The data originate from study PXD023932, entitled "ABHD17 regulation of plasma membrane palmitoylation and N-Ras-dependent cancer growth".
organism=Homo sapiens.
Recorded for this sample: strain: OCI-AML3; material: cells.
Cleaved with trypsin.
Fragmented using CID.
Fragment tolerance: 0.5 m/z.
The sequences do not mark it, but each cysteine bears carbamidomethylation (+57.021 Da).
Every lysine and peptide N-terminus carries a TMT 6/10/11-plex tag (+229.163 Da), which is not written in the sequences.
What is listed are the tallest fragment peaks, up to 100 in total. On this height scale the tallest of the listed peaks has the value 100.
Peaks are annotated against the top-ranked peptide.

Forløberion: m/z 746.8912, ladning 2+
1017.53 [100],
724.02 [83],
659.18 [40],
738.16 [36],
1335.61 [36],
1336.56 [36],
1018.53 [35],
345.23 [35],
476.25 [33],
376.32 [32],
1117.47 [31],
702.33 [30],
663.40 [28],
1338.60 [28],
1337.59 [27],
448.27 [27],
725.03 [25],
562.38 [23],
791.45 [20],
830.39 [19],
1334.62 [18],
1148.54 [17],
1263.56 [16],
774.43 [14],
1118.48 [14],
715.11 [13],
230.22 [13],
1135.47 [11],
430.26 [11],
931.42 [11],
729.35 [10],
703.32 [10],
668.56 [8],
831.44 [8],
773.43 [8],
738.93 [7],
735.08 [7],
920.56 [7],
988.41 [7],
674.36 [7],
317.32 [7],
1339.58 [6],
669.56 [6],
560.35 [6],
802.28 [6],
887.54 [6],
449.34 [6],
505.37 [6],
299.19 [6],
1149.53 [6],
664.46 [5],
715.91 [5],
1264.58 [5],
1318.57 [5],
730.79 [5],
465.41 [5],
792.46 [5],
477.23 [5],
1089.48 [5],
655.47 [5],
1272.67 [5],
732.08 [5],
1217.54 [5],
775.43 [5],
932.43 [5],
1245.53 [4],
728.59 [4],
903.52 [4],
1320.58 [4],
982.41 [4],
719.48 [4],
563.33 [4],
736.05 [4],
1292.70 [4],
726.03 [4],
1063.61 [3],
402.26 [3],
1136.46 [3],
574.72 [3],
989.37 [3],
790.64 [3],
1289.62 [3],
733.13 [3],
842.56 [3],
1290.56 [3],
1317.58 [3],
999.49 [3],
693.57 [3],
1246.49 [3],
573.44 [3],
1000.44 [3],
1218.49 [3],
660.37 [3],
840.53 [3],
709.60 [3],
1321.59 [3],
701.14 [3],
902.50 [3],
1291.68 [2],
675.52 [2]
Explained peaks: b1 345.23 | y1 376.32 | a2 448.27 | b2 476.25 | b2 isotope 477.23 | y2 505.37 | y3 562.38 | y3 isotope 563.33 | y4 663.40 | y4 isotope 664.46 | a4 674.36 | b4 702.33 | b4 isotope 703.32 | prec-H2O(2+) 738.16 | y5-H2O 773.43 | y5-NH3 774.43 | y5-NH3 isotope 775.43 | y5 791.45 | y5 isotope 792.46 | b5 830.39 | b5 isotope 831.44 | y6-H2O 902.50 | y6 920.56 | b6 931.42 | b6 isotope 932.43 | b7 988.41 | b7 isotope 989.37 | y7-H2O 999.49 | y7 1017.53 | y7 isotope 1018.53 | a8 1089.48 | b8 1117.47 | b8 isotope 1118.48 | y8 1148.54 | y8 isotope 1149.53
Sequence: S(fo)MPEQTGEK
Confidence: probable, 90%
Mods: formylation on S1
Monoisotopic mass: 1491.7645 Da
Error: +2.2 ppm
Cleavages seen: 8 of 8
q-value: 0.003
From protein: Large ribosomal subunit protein eL30 (RPL30, P62888)
Protein positions: 107-115
Organism: Homo sapiens
Measured neutral mass: 1491.768 Da
Residues the ladder does not order: none